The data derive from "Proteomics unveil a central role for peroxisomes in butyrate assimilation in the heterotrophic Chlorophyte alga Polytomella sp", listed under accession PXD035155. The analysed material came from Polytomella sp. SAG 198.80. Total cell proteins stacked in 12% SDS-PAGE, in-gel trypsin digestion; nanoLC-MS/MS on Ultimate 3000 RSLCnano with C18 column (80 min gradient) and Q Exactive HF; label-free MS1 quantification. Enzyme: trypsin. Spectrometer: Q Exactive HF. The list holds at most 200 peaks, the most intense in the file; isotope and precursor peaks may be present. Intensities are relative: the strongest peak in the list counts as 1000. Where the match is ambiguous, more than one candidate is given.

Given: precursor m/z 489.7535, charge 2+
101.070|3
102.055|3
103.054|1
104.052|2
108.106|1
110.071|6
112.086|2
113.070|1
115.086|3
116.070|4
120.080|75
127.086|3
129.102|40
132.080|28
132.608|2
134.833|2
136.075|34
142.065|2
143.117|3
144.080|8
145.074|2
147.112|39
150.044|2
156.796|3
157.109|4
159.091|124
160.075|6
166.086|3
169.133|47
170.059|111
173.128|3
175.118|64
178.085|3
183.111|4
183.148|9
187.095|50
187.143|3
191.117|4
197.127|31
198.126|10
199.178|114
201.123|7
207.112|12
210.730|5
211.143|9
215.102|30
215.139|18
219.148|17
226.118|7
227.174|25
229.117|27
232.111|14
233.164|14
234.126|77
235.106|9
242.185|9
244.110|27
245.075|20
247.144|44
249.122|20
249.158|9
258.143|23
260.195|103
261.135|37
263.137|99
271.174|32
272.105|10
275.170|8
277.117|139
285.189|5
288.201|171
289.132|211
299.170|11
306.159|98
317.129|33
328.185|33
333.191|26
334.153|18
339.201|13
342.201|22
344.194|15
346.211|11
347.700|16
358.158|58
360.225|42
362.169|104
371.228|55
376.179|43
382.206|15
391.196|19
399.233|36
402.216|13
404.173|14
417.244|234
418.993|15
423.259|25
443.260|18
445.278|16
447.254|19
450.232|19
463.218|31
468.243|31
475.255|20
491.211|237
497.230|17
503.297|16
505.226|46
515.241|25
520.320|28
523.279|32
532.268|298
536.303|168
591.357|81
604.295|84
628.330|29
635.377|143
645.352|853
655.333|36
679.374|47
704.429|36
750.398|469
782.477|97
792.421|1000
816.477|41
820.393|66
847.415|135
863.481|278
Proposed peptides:
  WFLDEIR (confident)
Chemical formula: C47H67N11O12 | Theoretical neutral mass: 977.4971 Da | Precursor mass error: -4.7 ppm | Neutral mass: 977.492 Da | Residues whose order the peaks leave open: none
Peak labels: 792.421 [y6+] | 645.352 [y5+] | 532.268 [y4+] | 417.244 [y3+] | 288.201 [y2+] | 159.091 [W immonium] | 306.159 [a2+] | 120.080 [F immonium] | 175.118 [y1+] | 358.158 [internal-LDE] | 505.226 [internal-FLDE] | 399.233 [y3-H2O+] | 271.174 [y2-NH3+] | 628.330 [y5-NH3+] | 229.117 [internal-LD] | 515.241 [y4-NH3+] | 245.075 [internal-DE] | 334.153 [b2+] | 201.123 [internal-LD-CO] | 157.109 [y1-H2O+] | 102.055 [E immonium] | 112.086 [R-NH3 immonium]
Probably mixed in: ILDVFEIK, charge 2, m/z 488.79; its peaks: 147.112 [y1+] | 227.174 [b2+] | 260.195 [y2+] | 342.201 [b3+] | 536.303 [y4+] | 635.377 [y5+] | 750.398 [y6+] | 863.481 [y7+]